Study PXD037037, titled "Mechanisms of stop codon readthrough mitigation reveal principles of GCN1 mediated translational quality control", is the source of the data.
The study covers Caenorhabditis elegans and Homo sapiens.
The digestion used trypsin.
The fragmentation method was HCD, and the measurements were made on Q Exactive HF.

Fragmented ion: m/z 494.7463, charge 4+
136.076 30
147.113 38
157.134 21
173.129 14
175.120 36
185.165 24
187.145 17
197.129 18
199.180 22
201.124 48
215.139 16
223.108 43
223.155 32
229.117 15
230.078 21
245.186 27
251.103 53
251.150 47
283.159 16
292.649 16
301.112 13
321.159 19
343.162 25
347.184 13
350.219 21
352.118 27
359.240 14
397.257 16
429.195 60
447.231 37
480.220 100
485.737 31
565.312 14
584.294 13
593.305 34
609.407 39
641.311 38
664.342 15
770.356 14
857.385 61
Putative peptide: HINDIANDLISEGHGQSR
Assignment confidence: confident
Runners-up: none
Share of listed intensity explained: 62% | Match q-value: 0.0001 | Protein's organism: Caenorhabditis elegans | Measured neutral mass: 1974.956 Da | Order not fixed by the main ion series: H1-I2, N3-D4, N7-L9, G15-S17
Peak labels:
480.220	b4
857.385	y8
429.195	y8(2+)
201.124	internal IS
251.150	b2
641.311	y6
447.231	y4
175.120	y1
593.305	b5
223.155	a2
485.737	y9(2+)
343.162	internal IND
230.078	internal ND
321.159	y6(2+)
292.649	y5(2+)
664.342	b6
229.117	internal DI
565.312	a5
770.356	y7
173.129	internal IS-CO
301.112	internal AND
347.184	b3-H2O
584.294	y5